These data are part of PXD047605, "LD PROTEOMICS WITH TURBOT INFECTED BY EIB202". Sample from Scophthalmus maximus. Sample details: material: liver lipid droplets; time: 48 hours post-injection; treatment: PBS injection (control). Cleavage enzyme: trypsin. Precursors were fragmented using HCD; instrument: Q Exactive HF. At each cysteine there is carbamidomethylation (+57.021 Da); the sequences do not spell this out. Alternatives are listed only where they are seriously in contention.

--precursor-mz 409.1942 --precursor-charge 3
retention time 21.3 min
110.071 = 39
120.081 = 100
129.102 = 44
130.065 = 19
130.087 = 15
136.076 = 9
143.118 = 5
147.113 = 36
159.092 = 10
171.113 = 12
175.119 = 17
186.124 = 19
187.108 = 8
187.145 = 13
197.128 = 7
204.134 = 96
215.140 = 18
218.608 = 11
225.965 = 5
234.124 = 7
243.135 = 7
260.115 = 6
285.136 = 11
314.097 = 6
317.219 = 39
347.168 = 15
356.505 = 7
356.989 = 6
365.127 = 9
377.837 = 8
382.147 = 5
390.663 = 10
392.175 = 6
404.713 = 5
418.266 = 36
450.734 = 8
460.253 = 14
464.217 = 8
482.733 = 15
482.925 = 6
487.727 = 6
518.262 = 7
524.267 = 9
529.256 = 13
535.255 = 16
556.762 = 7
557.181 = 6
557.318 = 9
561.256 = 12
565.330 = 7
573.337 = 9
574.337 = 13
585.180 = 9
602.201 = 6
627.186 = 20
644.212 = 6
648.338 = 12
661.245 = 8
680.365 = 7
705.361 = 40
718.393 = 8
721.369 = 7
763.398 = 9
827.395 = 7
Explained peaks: {"110.071": "imm(H)", "120.081": "imm(F)", "129.102": "y1-H2O", "130.087": "y1-NH3", "147.113": "y1", "186.124": "y2-H2O", "187.108": "y2-NH3", "187.145": "int. TI-CO", "197.128": "int. TI-H2O", "204.134": "y2", "215.140": "int. TI", "234.124": "a2", "285.136": "int. FH", "317.219": "y3", "382.147": "b3-NH3", "418.266": "y4", "450.734": "y8-CH4SO++", "482.733": "y8++", "565.330": "y5", "644.212": "b5-NH3", "661.245": "b5", "680.365": "y6", "763.398": "y7-CH4SO", "827.395": "y7"}
Ranking: {"NFHM(ox)DFTIGK": "very strong"}
Monoisotopic mass: 1224.5597 Da; Error: +0.8 ppm; Bonds covered: 8 of 9; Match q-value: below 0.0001; Measured neutral mass: 1224.561 Da
Another precursor seems to contribute: LGLAAMDK [z=2] - b2 171.113, y4 464.217, y5 535.255, y6 648.338, y7 705.361